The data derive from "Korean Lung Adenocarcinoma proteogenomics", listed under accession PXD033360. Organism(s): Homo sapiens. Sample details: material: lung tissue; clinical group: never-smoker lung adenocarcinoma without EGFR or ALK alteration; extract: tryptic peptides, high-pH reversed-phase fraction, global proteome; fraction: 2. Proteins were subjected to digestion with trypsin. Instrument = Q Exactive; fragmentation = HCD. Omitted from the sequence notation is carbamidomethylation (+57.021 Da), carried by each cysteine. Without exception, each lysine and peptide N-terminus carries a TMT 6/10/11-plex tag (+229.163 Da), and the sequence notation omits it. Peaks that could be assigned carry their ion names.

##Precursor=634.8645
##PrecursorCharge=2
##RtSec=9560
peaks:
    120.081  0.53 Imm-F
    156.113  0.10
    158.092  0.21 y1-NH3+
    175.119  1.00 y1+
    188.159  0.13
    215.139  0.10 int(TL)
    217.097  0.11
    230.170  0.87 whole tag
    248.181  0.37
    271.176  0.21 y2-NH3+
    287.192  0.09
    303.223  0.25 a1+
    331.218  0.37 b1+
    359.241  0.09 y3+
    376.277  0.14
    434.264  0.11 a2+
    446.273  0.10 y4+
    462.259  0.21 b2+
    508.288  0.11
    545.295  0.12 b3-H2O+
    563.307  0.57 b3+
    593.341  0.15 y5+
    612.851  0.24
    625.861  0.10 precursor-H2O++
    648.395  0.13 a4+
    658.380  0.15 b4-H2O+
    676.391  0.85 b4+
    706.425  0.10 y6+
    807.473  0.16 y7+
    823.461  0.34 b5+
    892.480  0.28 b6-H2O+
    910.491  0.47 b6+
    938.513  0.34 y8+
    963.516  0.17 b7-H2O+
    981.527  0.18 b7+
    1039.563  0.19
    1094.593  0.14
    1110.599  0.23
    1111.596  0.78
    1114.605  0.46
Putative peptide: TMTLFSALR
Match confidence: 99%
Modifications: only the fixed ones | Elemental formula: C54[13C]4H98N13[15N]O15S | Calculated mass: 1267.7161 Da | Share of listed intensity explained: 73% | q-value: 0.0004 | Precursor neutral mass: 1267.714 Da | Order not shown by the fragments: none